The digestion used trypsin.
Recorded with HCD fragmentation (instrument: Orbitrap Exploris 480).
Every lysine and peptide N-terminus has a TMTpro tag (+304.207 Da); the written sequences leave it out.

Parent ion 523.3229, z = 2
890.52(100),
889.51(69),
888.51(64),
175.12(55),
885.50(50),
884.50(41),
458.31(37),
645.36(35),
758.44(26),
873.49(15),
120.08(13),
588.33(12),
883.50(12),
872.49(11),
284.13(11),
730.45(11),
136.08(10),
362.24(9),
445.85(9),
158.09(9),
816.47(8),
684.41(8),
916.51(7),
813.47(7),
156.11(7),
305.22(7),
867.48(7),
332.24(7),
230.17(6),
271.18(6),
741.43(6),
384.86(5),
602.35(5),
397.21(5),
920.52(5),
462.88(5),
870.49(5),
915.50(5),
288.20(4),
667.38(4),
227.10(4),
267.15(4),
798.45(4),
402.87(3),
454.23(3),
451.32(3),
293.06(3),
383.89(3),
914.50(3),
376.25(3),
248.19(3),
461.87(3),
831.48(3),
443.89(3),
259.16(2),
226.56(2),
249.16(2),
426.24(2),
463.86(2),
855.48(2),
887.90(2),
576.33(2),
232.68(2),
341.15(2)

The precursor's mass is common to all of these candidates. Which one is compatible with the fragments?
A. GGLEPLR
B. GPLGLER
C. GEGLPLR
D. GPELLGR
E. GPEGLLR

Answer: E

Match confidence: 0.90
Fragment matches:
ion	m/z
y1-NH3	158.09
y1	175.12
y2-NH3	271.18
PEG internal	284.13
y2	288.20
whole tag	305.22
b1	362.24
PEGL internal	397.21
y4	458.31
b3	588.33
b4	645.36
y6-NH3	667.38
y6	684.41
a5	730.45
b5	758.44